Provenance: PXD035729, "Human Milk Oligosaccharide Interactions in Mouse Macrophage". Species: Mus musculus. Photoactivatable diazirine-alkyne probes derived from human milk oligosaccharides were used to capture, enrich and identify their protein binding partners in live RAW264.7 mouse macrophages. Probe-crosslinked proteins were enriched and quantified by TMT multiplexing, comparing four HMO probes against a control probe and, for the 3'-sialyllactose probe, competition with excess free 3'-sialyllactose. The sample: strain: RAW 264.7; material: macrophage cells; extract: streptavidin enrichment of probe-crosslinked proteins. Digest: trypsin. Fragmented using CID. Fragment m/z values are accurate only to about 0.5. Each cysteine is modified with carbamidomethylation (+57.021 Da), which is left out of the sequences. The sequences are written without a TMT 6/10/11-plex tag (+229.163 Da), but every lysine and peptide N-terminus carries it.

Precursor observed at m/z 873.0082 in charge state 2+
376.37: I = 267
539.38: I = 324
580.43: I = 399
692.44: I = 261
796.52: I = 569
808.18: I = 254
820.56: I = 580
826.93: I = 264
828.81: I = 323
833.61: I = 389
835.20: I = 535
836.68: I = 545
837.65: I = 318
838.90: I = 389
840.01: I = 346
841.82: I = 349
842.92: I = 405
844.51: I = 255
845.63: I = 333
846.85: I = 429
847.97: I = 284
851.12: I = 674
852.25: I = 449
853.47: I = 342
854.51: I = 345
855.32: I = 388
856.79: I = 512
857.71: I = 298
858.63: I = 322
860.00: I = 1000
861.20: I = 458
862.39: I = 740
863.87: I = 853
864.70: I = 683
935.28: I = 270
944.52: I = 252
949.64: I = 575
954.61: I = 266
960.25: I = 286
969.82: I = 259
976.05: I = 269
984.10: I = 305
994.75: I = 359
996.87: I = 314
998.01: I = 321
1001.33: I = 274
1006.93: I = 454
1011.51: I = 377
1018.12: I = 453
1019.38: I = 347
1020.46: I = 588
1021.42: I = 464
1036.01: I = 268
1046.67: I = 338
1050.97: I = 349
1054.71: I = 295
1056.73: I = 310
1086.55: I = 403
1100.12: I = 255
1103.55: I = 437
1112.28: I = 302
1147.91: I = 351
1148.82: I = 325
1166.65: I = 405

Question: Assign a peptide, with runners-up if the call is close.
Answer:
* MSIQFLGTVYK, probability 98%

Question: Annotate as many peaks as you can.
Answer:
376.37  y1
539.38  y2
796.52  y5
836.68  b5
837.65  b5 isotope
949.64  b6
1056.73  y7

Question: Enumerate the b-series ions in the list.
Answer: b5 and b6.

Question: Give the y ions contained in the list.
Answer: y1, y2, y5 and y7.

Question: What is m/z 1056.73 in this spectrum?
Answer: It is y7 at m/z 1056.73: the last 7 residues (FLGTVYK), charge 1+.